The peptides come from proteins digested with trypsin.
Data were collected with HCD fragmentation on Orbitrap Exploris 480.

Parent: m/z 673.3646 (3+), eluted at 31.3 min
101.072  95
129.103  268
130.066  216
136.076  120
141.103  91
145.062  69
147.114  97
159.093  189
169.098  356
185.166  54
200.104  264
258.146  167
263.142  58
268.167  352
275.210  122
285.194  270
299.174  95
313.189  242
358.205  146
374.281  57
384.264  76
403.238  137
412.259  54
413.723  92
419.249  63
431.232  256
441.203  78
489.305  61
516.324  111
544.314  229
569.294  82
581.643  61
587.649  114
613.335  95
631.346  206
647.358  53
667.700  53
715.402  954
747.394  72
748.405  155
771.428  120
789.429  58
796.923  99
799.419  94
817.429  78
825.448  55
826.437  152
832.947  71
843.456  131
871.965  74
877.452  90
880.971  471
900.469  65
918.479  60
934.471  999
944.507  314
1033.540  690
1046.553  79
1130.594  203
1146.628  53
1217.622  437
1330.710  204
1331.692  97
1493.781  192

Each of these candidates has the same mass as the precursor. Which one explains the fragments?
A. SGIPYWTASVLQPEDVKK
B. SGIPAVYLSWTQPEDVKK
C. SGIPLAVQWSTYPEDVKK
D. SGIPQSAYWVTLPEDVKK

B; SGIPAVYLSWTQPEDVKK. Ion types: b and y; matched: 10 for A, 17 for B, 9 for C and 9 for D.

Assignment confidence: 99%
Marked peaks:
101.072  immonium Q
129.103  y1-H2O
136.076  immonium Y
145.062  b2
147.114  y1
159.093  immonium W
258.146  b3
268.167  internal GIP
275.210  y2
358.205  y6 2+
374.281  y3
413.723  y7-NH3 2+
431.232  internal PAVY
441.203  internal PEDV
489.305  y4
544.314  internal PAVYL
569.294  internal PEDVK
587.649  y15 3+
631.346  internal PAVYLS
715.402  y6
747.394  y12 2+
796.923  y13 2+
825.448  y7-H2O
826.437  y7-NH3
843.456  y7
871.965  y15-H2O 2+
880.971  y15 2+
944.507  y8
1130.594  y9
1217.622  y10
1330.710  y11
1493.781  y12